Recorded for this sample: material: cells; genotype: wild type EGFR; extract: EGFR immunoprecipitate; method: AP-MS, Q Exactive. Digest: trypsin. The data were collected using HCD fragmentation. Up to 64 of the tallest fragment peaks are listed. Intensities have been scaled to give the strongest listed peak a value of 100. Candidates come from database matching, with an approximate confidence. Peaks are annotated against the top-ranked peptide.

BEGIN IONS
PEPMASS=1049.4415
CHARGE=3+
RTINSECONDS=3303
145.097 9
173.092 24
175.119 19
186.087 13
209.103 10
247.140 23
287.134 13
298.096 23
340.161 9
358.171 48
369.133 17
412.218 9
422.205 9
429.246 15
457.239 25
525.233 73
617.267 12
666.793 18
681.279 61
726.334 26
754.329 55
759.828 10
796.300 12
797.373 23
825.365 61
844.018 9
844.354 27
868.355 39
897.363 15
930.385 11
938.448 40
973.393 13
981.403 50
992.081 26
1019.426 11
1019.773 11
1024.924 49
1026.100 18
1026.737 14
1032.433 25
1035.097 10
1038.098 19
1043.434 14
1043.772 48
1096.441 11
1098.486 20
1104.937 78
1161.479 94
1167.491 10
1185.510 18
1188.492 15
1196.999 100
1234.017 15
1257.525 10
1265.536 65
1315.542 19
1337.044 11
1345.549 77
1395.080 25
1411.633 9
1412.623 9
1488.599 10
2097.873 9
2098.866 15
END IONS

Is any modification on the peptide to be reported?
Yes, the peptide bears carbamidomethylation on C6, carbamidomethylation on C10, carbamidomethylation on C15, carbamidomethylation on C23 and carbamidomethylation on C26.

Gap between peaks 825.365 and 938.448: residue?
Measured gap 113.083 versus residue mass 113.084: a match to leucine or isoleucine (L/I).

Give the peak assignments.
175.119 → y1
681.279 → y5
796.300 → y6
525.233 → y8 2+
666.793 → y11 2+
759.828 → y12 2+
868.355 → y14 2+
981.403 → y16 2+
1024.924 → y17 2+
1104.937 → y18 2+
1161.479 → y19 2+
1196.999 → y20 2+
1265.536 → y21 2+
1345.549 → y22 2+
1395.080 → y23 2+
992.081 → y25 3+
173.092 → b2
358.171 → b4
457.239 → b5
617.267 → b6
754.329 → b7
825.365 → b8
938.448 → b9
1098.486 → b10
1185.510 → b11
2097.873 → b19
1032.433 → y8-NH3
1315.542 → y11-NH3
1188.492 → y20-NH3 2+
340.161 → b4-H2O
1167.491 → b11-H2O
145.097 → a2
429.246 → a5
726.334 → a7
797.373 → a8
1043.434 → p-H2O 3+
1043.772 → p-NH3 3+
186.087 → internal GQ
209.103 → internal HA
287.134 → internal TGQ
298.096 → internal C[+57.0215]H
369.133 → internal C[+57.0215]HA
2098.866 → b19 iso1

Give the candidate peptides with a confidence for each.
ATGQVC[+57.0215]HALC[+57.0215]SPEGC[+57.0215]WGPEPRDC[+57.0215]VSC[+57.0215]R
Certainty: near certain, 99%